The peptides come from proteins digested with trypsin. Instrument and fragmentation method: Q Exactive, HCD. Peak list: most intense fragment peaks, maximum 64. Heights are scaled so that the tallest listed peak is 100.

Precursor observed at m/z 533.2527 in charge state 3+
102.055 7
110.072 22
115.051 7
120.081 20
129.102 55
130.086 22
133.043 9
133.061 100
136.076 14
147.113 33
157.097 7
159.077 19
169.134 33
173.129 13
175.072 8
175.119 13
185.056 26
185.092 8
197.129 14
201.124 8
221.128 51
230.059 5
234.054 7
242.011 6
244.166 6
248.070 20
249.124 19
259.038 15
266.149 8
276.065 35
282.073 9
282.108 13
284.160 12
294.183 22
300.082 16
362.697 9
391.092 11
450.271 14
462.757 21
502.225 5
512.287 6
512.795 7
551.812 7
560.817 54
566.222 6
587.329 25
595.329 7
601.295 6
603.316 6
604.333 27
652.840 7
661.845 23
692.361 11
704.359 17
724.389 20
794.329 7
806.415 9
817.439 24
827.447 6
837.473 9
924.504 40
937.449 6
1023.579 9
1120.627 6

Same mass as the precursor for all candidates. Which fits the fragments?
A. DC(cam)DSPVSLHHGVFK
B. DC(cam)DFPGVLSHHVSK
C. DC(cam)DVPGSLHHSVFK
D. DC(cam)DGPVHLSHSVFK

Pick A, DC(cam)DSPVSLHHGVFK. Matched b and y ion counts: 18 for A, 5 for B, 7 for C and 8 for D.

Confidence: near certain, 99%
Ions assigned:
110.072,immonium H
120.081,immonium F
129.102,y1-18
130.086,y1-17
133.043,immonium C(cam)
147.113,y1
157.097,internal GV
173.129,internal SL-28
185.092,internal SP
197.129,y3^2+
201.124,internal SL
248.070,a2
266.149,internal SPV-18
276.065,b2
284.160,internal SPV
294.183,y2
362.697,y6^2+
391.092,b3
450.271,y4
462.757,y8^2+
512.287,y9^2+
551.812,y10-18^2+
560.817,y10^2+
587.329,y5
595.329,y11-18^2+
604.333,y11^2+
652.840,y12-18^2+
661.845,y12^2+
724.389,y6
837.473,y7
924.504,y8
1023.579,y9
1120.627,y10